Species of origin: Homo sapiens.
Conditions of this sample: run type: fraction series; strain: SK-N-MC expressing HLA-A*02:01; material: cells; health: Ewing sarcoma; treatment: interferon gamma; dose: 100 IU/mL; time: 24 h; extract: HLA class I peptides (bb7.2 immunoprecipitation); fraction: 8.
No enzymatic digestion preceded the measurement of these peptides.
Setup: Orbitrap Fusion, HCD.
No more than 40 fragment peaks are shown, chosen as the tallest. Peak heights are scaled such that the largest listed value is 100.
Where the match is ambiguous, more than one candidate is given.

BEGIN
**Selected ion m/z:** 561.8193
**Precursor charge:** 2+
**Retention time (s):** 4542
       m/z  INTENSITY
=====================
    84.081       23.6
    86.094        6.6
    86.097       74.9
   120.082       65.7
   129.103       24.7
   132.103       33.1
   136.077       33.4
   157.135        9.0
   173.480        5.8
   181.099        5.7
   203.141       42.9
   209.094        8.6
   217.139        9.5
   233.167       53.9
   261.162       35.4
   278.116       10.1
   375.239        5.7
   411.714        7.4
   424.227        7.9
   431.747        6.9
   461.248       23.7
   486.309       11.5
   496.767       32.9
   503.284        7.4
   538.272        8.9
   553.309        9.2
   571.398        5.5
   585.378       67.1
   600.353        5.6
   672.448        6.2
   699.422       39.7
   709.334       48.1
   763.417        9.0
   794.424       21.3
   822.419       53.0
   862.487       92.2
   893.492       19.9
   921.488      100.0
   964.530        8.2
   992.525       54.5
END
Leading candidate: FLYNPLTRV, confident, 99%
Mods: none
Theoretical neutral mass: 1121.6233 Da
Cleavages seen: 5 of 8
From protein: Protein transport protein Sec24A (SEC24A, O95486)
Organism: Homo sapiens
Measured neutral mass: 1121.624 Da
Residues the ladder does not order: F1-L2, P5-L6, T7-R8
Peak identities: 862.487 -> y7+, 86.097 -> imm(L/I), 585.378 -> y5+, 120.082 -> imm(F), 233.167 -> a2+, 699.422 -> y6+, 261.162 -> b2+, 136.077 -> imm(Y), 278.116 -> internal YN, 553.309 -> precursor-NH3++, 538.272 -> b4+, 424.227 -> b3+, 503.284 -> b8++, 431.747 -> y7++, 375.239 -> y3+